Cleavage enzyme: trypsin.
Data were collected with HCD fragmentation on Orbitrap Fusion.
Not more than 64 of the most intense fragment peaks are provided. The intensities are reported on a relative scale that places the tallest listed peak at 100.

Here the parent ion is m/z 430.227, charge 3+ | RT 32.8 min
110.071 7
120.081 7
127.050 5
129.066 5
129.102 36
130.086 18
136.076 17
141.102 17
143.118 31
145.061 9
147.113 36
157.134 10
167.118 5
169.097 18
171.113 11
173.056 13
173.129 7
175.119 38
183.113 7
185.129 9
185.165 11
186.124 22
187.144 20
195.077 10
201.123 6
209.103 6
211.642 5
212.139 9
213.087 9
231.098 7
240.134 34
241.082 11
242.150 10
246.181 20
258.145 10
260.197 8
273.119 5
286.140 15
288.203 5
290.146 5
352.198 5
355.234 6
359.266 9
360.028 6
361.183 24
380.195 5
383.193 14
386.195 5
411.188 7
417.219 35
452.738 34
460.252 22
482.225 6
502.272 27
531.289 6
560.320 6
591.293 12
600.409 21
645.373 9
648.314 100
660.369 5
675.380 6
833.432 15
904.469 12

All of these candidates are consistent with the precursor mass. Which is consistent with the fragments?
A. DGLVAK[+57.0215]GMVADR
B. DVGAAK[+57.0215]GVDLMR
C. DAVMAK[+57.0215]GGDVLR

DGLVAK[+57.0215]GMVADR, labeled A. In terms of matched b and y ions, the counts are 13 for A, 1 for B and 4 for C.

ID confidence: 90%
Labelled peaks:
175.119,y1
290.146,y2
361.183,y3
460.252,y4
591.293,y5
648.314,y6
833.432,y7
417.219,y7(2+)
904.469,y8
452.738,y8(2+)
502.272,y9(2+)
173.056,b2
286.140,b3
273.119,y2-NH3
145.061,a2
258.145,a3
143.118,internal GL-CO
171.113,internal GL